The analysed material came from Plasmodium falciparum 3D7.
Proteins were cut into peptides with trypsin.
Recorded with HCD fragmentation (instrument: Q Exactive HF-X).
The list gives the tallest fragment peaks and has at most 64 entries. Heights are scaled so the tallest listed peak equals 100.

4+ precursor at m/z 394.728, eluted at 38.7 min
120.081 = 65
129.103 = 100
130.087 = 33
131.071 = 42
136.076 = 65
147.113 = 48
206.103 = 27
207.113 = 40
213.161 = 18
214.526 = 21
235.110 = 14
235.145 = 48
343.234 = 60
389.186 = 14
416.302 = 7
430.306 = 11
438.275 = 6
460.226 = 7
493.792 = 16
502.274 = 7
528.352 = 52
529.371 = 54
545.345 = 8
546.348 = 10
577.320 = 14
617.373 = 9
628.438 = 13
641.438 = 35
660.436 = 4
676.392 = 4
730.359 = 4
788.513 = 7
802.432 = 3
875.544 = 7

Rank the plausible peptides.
{"MKEIAQSFLGKPVK": 0.99}

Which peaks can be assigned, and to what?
{"147.113": "y1", "343.234": "y3", "528.352": "y5", "641.438": "y6", "788.513": "y7", "875.544": "y8", "438.275": "y8 2+", "389.186": "b3", "502.274": "b4", "129.103": "y1-H2O", "130.087": "y1-NH3", "493.792": "y9-NH3 2+", "207.113": "int. SF-CO", "235.110": "int. SF", "120.081": "imm F"}

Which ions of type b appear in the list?
b3 and b4.

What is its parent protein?
Endoplasmic reticulum chaperone BIP (PF3D7_0917900, Q8I2X4), residues 151 to 164.

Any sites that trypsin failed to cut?
The count is 1, after K2.

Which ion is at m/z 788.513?
m/z 788.513 is y7: the last 7 residues (FLGKPVK), charge 1+.